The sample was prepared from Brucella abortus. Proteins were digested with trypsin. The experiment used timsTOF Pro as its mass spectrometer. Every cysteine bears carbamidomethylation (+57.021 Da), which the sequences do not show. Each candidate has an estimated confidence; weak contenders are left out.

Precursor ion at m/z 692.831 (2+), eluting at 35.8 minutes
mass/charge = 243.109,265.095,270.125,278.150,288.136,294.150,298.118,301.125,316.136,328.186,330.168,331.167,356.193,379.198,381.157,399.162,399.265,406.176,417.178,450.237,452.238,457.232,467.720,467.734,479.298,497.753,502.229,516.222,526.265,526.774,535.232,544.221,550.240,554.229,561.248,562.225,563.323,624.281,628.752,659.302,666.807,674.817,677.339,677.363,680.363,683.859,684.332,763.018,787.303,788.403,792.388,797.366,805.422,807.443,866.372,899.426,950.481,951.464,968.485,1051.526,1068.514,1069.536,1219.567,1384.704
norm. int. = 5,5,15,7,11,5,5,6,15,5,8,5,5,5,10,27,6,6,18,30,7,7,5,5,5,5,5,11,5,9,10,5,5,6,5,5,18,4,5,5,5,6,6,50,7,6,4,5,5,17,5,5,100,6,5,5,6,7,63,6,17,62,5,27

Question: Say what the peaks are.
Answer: y(2) +MK = 278.150 | y(3) +T = 379.198 | y(4) +A = 450.237 | y(5) +I = 563.323 | y(6) +N = 677.363 | y(7) +Q = 805.422 | y(8) +Y = 968.485 | y(9) +T = 1069.536 | b(3) +EWT = 417.178 | y(7)-NH3 = 788.403 | y(8)-H2O = 950.481 | y(8)-NH3 = 951.464 | y(9)-H2O = 1051.526 | y(9)-H2O²⁺ = 526.265 | b(2)-H2O = 298.118 | b(3)-H2O = 399.162 | b(4)-H2O = 562.225 | a(2) = 288.136 | int(QN) = 243.109 | int(QNI) = 356.193

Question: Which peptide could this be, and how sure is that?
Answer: EWTYQNIATMK
Est. probability: 0.99

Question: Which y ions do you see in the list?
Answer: y2, y3, y4, y5, y6, y7, y8 and y9.

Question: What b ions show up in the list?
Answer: b3.

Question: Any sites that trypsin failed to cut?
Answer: Missed cleavages: none.

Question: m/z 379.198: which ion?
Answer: Peak at m/z 379.198, assigned y(3): the last 3 residues (TMK), charge 1+.